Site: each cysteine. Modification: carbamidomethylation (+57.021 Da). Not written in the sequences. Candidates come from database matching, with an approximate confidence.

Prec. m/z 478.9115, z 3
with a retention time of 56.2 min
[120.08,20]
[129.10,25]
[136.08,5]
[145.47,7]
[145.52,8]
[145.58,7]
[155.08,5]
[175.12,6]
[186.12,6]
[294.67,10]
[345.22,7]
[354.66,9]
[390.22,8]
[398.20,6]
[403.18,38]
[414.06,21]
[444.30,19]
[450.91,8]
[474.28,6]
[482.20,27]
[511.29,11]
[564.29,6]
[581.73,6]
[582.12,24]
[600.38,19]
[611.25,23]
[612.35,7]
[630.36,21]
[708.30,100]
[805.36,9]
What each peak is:
175.12  y1 +R
482.20  y4 +SM[+31.9898]G
611.25  y5 +E
708.30  y6 +P
354.66  y6^2
805.36  y7 +P
403.18  y7^2
630.36  b6
186.12  b3-18^2
612.35  b6-18
155.08  PG internal
120.08  imm F
Sequences that fit: {"FKIPGSPPESM[+31.9898]GR": "40%"}
Measured neutral mass: 1433.713 Da

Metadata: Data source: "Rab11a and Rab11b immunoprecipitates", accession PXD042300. Material from Homo sapiens was analysed. Sample conditions: strain: HEK293T; material: cell lysate immunoprecipitate; genotype: transient overexpression of 3xFLAG-RAB11B; treatment: pull-down bait: FLAG-RAB11B; extract: anti-FLAG M2 immunoprecipitate, SDS-PAGE in-gel trypsin digest. For digestion, trypsin was used. Fragmentation was carried out by HCD, with Q Exactive HF as the instrument.